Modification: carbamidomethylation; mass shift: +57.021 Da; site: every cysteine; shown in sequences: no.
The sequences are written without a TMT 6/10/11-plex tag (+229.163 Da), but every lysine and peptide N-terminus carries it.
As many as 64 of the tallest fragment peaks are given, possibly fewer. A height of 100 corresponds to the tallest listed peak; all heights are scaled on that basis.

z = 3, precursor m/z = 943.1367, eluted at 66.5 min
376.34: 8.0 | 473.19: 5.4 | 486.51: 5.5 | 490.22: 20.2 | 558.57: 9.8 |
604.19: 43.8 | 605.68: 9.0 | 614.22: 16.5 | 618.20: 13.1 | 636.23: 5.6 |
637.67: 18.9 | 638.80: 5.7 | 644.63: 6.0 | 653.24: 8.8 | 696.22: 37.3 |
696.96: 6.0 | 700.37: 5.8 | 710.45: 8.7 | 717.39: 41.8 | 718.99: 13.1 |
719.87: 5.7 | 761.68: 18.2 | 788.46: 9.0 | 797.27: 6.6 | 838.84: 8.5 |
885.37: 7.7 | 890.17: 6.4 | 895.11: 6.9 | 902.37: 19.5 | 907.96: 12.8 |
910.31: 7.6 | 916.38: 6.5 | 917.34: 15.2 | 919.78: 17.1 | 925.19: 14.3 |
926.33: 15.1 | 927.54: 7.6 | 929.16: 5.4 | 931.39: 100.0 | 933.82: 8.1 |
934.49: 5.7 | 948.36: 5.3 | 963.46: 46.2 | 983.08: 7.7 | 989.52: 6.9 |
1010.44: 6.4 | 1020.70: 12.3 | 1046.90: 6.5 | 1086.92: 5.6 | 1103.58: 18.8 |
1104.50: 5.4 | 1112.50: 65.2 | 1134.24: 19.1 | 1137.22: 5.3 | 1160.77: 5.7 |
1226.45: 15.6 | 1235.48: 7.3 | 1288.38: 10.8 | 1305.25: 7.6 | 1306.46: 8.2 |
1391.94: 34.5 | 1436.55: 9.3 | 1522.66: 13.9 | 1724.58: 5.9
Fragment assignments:
| m/z | ion |
|---|---|
| 376.34 | y1 +K |
| 490.22 | y2 +N |
| 604.19 | y3 +N |
| 717.39 | y4 +L |
| 902.37 | y6 +GQ |
| 989.52 | y7 +S |
| 1103.58 | y8 +N |
| 653.24 | y10++ +SD |
| 1436.55 | y11 +M |
| 718.99 | y11++ |
| 1020.70 | y17++ |
| 614.22 | b4 |
| 948.36 | b7 +SSC |
| 1134.24 | b9 +SV |
| 1235.48 | b10 +T |
| 618.20 | b10++ |
| 696.22 | b12++ +GV |
| 1522.66 | b13 +M |
| 761.68 | b13++ |
| 1724.58 | b15 +SD |
| 919.78 | b16++ +N |
| 963.46 | b17++ +S |
| 1112.50 | b20++ +GQL |
| 1226.45 | b22++ +NN |
| 473.19 | y2-NH3 |
| 700.37 | y4-NH3 |
| 885.37 | y6-NH3 |
| 637.67 | b11-H2O++ |
| 983.08 | b18-H2O++ |
| 1046.90 | b19-H2O++ |
| 838.84 | y14-NH3++ or y14-H2O++ |
| 931.39 | b7-NH3 or y16-H2O++ |
| 1104.50 | y8 13C |
Putative peptide: N(deam)GLVSSCSVTGVMSDNSGQLNNK (prob. 95%)
Elemental formula: C109[13C]8H197N31[15N]2O43S2
Calculated mass: 2826.3894 Da
Precursor mass error: -0.4 ppm
Matched intensity: 70%
Backbone bonds with an ion: 14 of 22
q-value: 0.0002
Precursor neutral mass: 2826.388 Da
Order taken from the database: N1-V4, S8-V9, G11-V12, S14-D15, G18-Q19

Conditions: Source species: Mus musculus. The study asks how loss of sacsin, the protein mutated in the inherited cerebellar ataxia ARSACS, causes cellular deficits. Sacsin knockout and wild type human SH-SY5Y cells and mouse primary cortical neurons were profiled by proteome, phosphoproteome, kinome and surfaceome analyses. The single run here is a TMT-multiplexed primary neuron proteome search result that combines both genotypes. The proteins were cleaved with trypsin. The technique used to fragment the peptides was CID. The fragment scans are low resolution (about ±0.5 m/z).